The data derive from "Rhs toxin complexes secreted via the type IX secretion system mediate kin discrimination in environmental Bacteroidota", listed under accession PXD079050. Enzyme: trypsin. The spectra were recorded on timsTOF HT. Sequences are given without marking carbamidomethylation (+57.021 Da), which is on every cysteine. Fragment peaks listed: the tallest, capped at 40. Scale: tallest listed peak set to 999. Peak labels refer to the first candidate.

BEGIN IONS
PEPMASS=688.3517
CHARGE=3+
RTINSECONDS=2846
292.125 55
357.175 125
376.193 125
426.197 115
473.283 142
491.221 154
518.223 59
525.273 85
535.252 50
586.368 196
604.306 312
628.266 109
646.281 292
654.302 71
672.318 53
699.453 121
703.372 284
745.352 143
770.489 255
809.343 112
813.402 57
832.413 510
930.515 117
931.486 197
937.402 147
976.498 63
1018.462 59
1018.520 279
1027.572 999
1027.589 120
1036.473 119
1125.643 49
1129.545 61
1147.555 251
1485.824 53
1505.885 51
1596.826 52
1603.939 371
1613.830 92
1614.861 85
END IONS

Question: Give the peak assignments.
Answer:
473.283,y4
586.368,y5 +I
699.453,y6 +L
770.489,y7 +A
930.515,y8 +C
1027.572,y9 +P
292.125,b2 +QY
646.281,b6
809.343,b7 +Y
937.402,b8 +Q
1036.473,b9 +V
628.266,b6-18
1018.462,b9-18
518.223,int PAGEY

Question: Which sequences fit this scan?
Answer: {"QYPAGEYQVPCALIIGQR": "confident, 99%"}
Probably mixed in: NIESVEVIDGSGR/2 at m/z 687.85, with b3 357.175, y4 376.193, y5 491.221, y6 604.306, b6 672.318, y7 703.372, y8 832.413, y9 931.486, y10 1018.520, y11 1147.555